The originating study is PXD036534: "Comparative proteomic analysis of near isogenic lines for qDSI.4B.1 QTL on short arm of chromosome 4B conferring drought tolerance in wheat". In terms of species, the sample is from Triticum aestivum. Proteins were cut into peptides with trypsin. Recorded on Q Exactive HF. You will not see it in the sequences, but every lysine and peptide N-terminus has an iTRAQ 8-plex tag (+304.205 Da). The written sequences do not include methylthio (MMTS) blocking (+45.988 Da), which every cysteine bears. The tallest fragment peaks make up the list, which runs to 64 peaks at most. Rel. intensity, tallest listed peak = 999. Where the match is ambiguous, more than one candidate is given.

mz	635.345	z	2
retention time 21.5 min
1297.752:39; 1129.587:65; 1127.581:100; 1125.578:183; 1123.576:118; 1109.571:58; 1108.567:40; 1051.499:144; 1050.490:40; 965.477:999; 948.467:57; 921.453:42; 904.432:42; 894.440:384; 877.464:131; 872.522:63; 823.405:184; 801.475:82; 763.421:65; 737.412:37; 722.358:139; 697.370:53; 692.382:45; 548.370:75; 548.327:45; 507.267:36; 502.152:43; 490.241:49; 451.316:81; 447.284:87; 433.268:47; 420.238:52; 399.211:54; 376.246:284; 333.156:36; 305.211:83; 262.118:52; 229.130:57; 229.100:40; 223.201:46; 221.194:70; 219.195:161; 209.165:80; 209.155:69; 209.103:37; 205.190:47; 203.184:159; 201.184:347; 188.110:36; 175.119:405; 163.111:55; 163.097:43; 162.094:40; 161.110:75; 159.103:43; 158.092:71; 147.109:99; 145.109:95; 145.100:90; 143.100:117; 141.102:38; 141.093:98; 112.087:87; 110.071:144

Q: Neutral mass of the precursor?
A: It comes to 1268.675 Da, via (m/z − 1.00728) × 2.

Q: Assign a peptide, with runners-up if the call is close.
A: AATSGANFAR (confidence 0.99)

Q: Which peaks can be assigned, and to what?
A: immonium R-NH3 (112.087) | y(1)-NH3 (158.092) | y(1) (175.119) | y(2)-NH3 (229.130) | tag ion (305.211) | int. ANF (333.156) | b(1) (376.246) | b(2) (447.284) | y(4)-NH3 (490.241) | y(4) (507.267) | b(3) (548.327) | b(5) (692.382) | y(7) (722.358) | b(6) (763.421) | y(8) (823.405) | b(7) (877.464) | y(9) (894.440)

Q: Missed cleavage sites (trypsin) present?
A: Zero.